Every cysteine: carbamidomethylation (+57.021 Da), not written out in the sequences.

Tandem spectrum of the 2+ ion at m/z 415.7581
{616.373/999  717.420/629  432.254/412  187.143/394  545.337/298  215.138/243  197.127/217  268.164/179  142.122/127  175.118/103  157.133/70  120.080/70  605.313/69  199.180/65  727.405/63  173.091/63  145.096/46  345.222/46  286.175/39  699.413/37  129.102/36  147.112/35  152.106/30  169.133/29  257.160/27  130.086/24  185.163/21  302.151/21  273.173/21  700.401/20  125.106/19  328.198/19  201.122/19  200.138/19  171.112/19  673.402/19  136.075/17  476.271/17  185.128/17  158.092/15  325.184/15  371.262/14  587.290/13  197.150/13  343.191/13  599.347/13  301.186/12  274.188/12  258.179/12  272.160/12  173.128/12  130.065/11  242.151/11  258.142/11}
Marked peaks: [(616.373, "y6"), (717.420, "y7"), (432.254, "y4"), (187.143, "a2"), (545.337, "y5"), (215.138, "b2"), (197.127, "b2-H2O"), (268.164, "b3-H2O"), (175.118, "y1"), (157.133, "internal-AI-CO"), (173.091, "internal-TA"), (145.096, "internal-TA-CO"), (345.222, "y3"), (286.175, "b3"), (699.413, "y7-H2O"), (257.160, "y2-NH3"), (273.173, "y5(2+)"), (700.401, "y7-NH3"), (328.198, "y3-NH3"), (201.122, "internal-IS"), (171.112, "internal-AV"), (185.128, "internal-AI"), (158.092, "y1-NH3"), (599.347, "y6-NH3"), (274.188, "y2"), (258.179, "a3"), (272.160, "internal-AIS"), (173.128, "internal-IS-CO"), (258.142, "internal-SAV")]
Sequence: ITAISAVR (prob. 0.99)
Molecular formula: C36H67N11O11
Theoretical neutral mass: 829.5022 Da
Error: -0.6 ppm
Bond coverage: 7 of 7
Protein: mRNA transport homolog 4 (mtr-4, Q23223)
Organism: Caenorhabditis elegans
Precursor neutral mass: 829.502 Da

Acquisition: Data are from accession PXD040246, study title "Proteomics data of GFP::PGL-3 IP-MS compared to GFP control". Taxon: Caenorhabditis elegans. The proteins underwent trypsin digestion. Run on Orbitrap Exploris 480, fragmented with HCD.